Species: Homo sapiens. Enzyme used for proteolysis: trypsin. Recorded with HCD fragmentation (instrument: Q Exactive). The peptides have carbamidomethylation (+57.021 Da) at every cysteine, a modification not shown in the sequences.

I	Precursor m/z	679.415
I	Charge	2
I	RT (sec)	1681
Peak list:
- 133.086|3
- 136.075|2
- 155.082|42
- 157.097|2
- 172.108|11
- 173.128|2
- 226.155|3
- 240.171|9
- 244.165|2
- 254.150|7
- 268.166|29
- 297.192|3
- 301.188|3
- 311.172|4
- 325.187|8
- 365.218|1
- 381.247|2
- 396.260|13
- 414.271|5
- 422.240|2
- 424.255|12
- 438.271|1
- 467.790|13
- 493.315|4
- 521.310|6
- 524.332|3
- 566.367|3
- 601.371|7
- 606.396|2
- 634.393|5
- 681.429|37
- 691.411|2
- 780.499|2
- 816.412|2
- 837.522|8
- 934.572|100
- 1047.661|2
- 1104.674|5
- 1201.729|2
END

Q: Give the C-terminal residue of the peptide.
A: Lysine (K)

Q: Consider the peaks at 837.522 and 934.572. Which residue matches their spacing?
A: The step is 97.050; proline (P) has residue mass 97.053 and matches it.

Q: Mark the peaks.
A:
internal PG	155.082
b2	157.097
a3	226.155
y2	244.165
b3	254.150
internal PGL	268.166
y3	301.188
b4	311.172
internal GLPG	325.187
internal PGLP	365.218
internal PGLL	381.247
y4-H2O	396.260
y4	414.271
internal PGLPG	422.240
b5	424.255
internal PGLLG	438.271
y10(2+)	467.790
a6	493.315
b6	521.310
y11(2+)	524.332
y13(2+)	601.371
y7	681.429
y8	780.499
y9	837.522
y10	934.572
y11	1047.661
y12	1104.674
y13	1201.729

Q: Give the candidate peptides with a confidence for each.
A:
* GVPGLPGVPGLLGPK: confident

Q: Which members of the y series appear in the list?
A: y2, y3, y4, y7, y8, y9, y10, y11, y12 and y13.